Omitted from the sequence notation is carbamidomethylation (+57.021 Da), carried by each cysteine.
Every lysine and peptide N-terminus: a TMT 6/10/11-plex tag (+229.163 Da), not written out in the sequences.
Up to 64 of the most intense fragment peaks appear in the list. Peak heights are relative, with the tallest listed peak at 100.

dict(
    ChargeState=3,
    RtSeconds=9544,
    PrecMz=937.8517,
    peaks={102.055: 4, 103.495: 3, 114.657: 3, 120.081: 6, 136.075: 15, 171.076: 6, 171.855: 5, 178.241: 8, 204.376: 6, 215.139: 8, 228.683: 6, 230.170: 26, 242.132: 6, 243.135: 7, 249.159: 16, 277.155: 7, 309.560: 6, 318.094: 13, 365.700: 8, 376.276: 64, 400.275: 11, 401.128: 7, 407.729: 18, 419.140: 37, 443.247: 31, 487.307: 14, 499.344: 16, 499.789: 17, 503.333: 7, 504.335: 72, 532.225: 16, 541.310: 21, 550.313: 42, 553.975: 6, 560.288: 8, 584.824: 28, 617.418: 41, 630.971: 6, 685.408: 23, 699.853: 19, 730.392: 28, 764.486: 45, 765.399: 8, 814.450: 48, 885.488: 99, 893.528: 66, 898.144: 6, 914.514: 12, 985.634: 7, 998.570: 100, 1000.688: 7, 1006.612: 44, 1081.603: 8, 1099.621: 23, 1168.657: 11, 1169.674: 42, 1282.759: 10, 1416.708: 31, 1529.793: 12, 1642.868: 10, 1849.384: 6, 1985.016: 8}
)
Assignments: 102.055 (Imm-E) | 120.081 (Imm-F) | 136.075 (Imm-Y) | 215.139 (int(LT)) | 230.170 (tag ion) | 243.135 (int(LE)) | 249.159 (int(LY-CO)) | 277.155 (int(LY)) | 318.094 (int(SDD)) | 376.276 (y1) | 400.275 (b2) | 419.140 (int(TSDD)) | 487.307 (y2-NH3) | 499.344 (b3) | 504.335 (y2) | 617.418 (y3) | 685.408 (b5) | 764.486 (y4) | 814.450 (b6) | 885.488 (b7) | 893.528 (y5) | 998.570 (b8) | 1006.612 (y6) | 1081.603 (b9-H2O) | 1099.621 (b9) | 1169.674 (y7) | 1282.759 (y8) | 1416.708 (b12) | 1529.793 (b13) | 1642.868 (b14)
Likeliest peptide: AVVGEEALTSDDLLYLEFLQK
Confidence in the match: 99%
PTMs: only the fixed ones | Monoisotopic mass: 2810.5359 Da | Share of listed intensity explained: 71% | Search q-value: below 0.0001 | Taxon: Felis catus | Measured neutral mass: 2810.533 Da | Stretches of unproven order: A1-V2, G4-E5, S10-D12

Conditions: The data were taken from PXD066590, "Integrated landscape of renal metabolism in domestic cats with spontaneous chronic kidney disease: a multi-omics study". Organism of origin: Felis catus. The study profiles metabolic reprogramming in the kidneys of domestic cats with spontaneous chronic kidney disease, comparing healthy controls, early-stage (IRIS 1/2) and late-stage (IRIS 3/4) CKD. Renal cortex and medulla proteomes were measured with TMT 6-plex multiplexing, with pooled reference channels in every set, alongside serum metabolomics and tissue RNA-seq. The sample: material: kidney medulla. Protease used: trypsin. Mass spectrometer: Orbitrap Fusion Lumos.